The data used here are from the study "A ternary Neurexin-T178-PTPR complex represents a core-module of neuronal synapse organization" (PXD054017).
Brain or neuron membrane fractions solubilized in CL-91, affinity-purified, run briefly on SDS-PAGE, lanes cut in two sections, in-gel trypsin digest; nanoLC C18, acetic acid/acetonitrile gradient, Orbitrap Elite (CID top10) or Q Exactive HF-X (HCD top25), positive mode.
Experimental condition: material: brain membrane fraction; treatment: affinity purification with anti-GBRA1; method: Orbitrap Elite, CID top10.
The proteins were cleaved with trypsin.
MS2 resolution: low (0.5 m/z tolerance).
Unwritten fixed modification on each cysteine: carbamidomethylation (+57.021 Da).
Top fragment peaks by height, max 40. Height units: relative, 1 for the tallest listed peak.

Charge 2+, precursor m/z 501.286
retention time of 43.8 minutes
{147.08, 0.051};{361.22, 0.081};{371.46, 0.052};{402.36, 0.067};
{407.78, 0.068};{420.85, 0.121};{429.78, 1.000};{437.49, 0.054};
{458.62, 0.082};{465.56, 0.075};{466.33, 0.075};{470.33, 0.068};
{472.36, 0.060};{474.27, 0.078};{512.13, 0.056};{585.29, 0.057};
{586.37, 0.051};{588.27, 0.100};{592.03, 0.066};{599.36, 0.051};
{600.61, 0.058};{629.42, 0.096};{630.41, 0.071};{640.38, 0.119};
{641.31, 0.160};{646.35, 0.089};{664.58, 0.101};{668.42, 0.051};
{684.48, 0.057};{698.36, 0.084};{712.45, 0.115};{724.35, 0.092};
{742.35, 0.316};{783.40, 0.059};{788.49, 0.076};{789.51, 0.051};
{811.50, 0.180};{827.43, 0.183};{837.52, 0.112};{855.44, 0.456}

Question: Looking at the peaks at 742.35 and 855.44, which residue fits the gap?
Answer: Between the peaks lies a gap of 113.09, matching leucine or isoleucine (L/I), for which the residue mass is 113.08.

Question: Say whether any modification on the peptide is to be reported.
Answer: Yes, as follows: formylation on the N-terminus.

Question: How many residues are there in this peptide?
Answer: The peptide is 8 residues long.

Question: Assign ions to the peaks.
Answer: y1 at 147.08; y3 at 361.22; y5 at 646.35; y7²⁺ at 429.78; b4 at 512.13; b5 at 641.31; b6 at 742.35; b7 at 855.44; y4-H2O at 472.36; y5-NH3 at 629.42; y7-H2O²⁺ at 420.85; b6-H2O at 724.35; b7-H2O at 837.52; a7 at 827.43

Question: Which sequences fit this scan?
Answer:
1. [+27.9949]-DVLRETIK, 85%

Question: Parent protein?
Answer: Neuroligin-1 (Nlgn1, Q99K10, Mus musculus), residues 450 to 457; number of other genes with the same peptide: 3.

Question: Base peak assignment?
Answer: The annotation at m/z 429.78 is y7²⁺, which stands for the last 7 residues (VLRETIK), charge 2+.

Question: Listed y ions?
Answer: y1, y3, y5 and y7.

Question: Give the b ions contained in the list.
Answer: b4, b5, b6 and b7.